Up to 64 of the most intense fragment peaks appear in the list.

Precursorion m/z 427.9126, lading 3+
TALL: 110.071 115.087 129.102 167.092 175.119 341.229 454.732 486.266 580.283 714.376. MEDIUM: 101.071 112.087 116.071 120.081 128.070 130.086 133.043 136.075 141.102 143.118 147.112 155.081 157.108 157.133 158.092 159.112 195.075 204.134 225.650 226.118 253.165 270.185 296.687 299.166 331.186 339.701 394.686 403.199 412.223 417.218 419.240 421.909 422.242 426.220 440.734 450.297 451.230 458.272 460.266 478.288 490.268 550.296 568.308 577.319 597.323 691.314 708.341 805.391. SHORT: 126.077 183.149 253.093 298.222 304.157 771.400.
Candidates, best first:
* LRSEIDH[+57.0215]VKK	very low
* LRSEIDHVK[+57.0215]K	very low
Peak labels under the best match:
110.071 → imm(H)
129.102 → y(1)-H2O
714.376 → b(6)
454.732 → b(7)++
486.266 → b(4)
130.086 → y(1)-NH3
253.165 → b(2)-NH3
112.087 → imm(R-NH3)
147.112 → y(1)
568.308 → b(9)++
458.272 → a(4)
422.242 → precursor-NH3+++
421.909 → precursor-H2O+++

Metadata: Species listed for the study: Mycobacterium tuberculosis and Homo sapiens. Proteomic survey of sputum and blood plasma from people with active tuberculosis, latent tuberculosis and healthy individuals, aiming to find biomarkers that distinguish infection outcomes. Sample details: extract: FASP tryptic digest. Peptides were generated by digestion with trypsin. For these measurements the instrument was Q Exactive and fragmentation was done by HCD.